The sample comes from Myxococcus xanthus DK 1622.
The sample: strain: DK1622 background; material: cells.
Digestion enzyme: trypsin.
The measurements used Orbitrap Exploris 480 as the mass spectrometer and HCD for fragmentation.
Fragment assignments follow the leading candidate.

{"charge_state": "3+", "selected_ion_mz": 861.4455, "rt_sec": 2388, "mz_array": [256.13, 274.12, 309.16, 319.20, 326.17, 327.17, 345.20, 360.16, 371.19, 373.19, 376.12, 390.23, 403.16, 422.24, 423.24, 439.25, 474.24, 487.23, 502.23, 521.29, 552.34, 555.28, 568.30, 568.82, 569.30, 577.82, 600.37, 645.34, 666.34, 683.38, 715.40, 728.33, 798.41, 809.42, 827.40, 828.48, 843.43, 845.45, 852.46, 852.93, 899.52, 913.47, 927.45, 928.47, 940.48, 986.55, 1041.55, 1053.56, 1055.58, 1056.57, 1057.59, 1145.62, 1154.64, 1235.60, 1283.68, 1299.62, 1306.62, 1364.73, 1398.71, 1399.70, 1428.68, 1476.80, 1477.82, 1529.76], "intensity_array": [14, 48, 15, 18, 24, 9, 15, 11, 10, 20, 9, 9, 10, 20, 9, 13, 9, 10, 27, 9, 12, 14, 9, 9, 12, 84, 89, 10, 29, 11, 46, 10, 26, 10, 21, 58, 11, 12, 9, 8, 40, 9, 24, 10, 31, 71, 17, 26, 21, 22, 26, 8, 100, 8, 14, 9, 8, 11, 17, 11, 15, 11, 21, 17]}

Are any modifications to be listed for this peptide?
No reportable modification.

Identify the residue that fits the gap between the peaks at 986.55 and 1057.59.
Subtraction gives 71.04, which matches the residue mass of alanine (A) (71.04).

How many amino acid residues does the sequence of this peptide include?
Its length is 25 residues.

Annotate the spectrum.
319.20 = y3 | 390.23 = y4 | 600.37 = y6 | 715.40 = y7 | 828.48 = y8 | 899.52 = y9 | 986.55 = y10 | 1057.59 = y11 | 1154.64 = y12 | 577.82 = y12(2+) | 1283.68 = y13 | 1398.71 = y14 | 1529.76 = y15 | 274.12 = b3 | 373.19 = b4 | 502.23 = b5 | 728.33 = b7 | 827.40 = b8 | 940.48 = b9 | 1053.56 = b10 | 1299.62 = b12 | 1428.68 = b13 | 568.82 = y12-H2O(2+) | 569.30 = y12-NH3(2+) | 345.20 = a4 | 474.24 = a5 | 256.13 = int. PAS | 326.17 = int. VEP | 376.12 = int. MDE | 439.25 = int. PEVL | 552.34 = int. PEVLL | 555.28 = int. PASALD | 683.38 = int. PEVLLM

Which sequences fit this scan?
AMAVEPEVLLMDEPASALDPIATAK
Confidence: very strong

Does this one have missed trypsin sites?
None were missed.